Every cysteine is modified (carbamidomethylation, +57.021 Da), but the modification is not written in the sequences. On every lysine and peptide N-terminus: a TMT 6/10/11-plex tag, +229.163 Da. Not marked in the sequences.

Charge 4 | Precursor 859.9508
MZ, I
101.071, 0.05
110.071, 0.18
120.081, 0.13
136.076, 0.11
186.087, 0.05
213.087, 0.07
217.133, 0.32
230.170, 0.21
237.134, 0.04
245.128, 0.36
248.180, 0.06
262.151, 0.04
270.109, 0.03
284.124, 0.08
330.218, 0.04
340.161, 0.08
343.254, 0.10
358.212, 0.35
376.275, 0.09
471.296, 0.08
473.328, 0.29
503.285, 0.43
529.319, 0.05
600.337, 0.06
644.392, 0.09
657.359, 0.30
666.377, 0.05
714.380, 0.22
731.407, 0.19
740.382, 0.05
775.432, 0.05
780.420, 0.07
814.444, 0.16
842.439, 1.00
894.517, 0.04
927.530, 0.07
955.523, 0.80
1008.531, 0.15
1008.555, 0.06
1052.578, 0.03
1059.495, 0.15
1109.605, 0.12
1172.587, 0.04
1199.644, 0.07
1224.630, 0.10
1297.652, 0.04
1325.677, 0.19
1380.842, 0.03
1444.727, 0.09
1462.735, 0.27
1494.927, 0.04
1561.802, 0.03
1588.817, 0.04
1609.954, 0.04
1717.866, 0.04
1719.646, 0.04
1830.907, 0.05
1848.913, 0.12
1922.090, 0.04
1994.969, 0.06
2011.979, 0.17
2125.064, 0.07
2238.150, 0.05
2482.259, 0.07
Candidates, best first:
- LCPGGQLPFLLYGTEVHTDTNKIEEF	very strong
Modified residues: only the fixed ones
Calculated mass: 3435.7790 Da
Error: -1.4 ppm
Backbone bonds with an ion: 19 of 25
Protein's organism: Homo sapiens
Neutral mass: 3435.774 Da
Peptide ends: one end was not made by the enzyme
Explained peaks:
y5: 894.517
y6: 1008.555
y7: 1109.605
y8: 1224.630
y9: 1325.677
y10: 1462.735
y11: 1561.802
y14: 1848.913
y15: 2011.979
y16: 2125.064
y17: 2238.150
y19: 2482.259
b1: 343.254
b2: 503.285
b3: 600.337
b4: 657.359
b5: 714.380
b6: 842.439
b7: 955.523
b8: 1052.578
b9: 1199.644
y10-H2O: 1444.727
y14-H2O: 1830.907
y15-NH3: 1994.969
a6: 814.444
a7: 927.530
internal-GQ: 186.087
internal-PF-CO: 217.133
internal-VH: 237.134
internal-PF: 245.128
internal-PGGQ: 340.161
internal-LPF: 358.212
internal-LPFL: 471.296
Imm-Q: 101.071
Imm-H: 110.071
Imm-F: 120.081
Imm-Y: 136.076
intact tag: 230.170

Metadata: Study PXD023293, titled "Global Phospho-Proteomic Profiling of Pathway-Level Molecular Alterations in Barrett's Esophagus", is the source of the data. Sample: Homo sapiens. Sample conditions: material: esophageal biopsy; multiplexed: Barrett's esophagus, paired adjacent normal and non-Barrett's control biopsies. For digestion, trypsin was used. Acquired on Q Exactive HF-X. Fragment peaks have been charge-reduced to 1+ wherever their charge could be determined.